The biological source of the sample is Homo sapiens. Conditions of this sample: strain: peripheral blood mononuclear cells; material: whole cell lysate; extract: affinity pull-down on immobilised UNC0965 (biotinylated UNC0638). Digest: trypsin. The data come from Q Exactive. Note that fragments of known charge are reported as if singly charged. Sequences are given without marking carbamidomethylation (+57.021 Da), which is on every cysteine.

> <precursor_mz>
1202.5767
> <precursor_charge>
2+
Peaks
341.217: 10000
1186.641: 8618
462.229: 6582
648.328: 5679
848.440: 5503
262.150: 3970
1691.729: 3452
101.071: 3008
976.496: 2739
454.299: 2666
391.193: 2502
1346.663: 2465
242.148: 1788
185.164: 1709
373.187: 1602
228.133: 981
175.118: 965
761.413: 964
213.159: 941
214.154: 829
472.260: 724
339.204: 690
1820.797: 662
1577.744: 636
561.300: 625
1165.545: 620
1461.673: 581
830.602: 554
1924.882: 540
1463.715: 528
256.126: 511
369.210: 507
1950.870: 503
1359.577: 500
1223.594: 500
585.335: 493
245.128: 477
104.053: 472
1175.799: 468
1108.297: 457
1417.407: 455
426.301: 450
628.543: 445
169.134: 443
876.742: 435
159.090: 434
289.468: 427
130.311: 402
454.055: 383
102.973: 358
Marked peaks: 101.071 [immonium Q], 104.053 [immonium M], 175.118 [y1], 185.164 [a2], 213.159 [b2], 214.154 [int(QL-CO)], 228.133 [int(VQ)], 242.148 [int(QL)], 245.128 [y2-NH3], 262.150 [y2], 341.217 [b3], 373.187 [y3-H2O], 391.193 [y3], 454.299 [b4], 462.229 [y4], 472.260 [int(VQLM)], 561.300 [y5], 585.335 [b5], 648.328 [y6], 761.413 [y7], 848.440 [y8], 976.496 [y9], 1186.641 [y11], 1346.663 [y12], 1461.673 [y13], 1691.729 [y15], 1924.882 [b17-H2O], 1950.870 [y17]
First choice: IVQLMQDDDCPLQSLSVAESR
Estimated confidence: 0.99
Theoretical neutral mass: 2403.1410 Da
Mass error: -0.9 ppm
Backbone bonds with an ion: 17 of 20
Precursor neutral mass: 2403.139 Da
Residues whose order the peaks leave open: I1-V2, P11-L12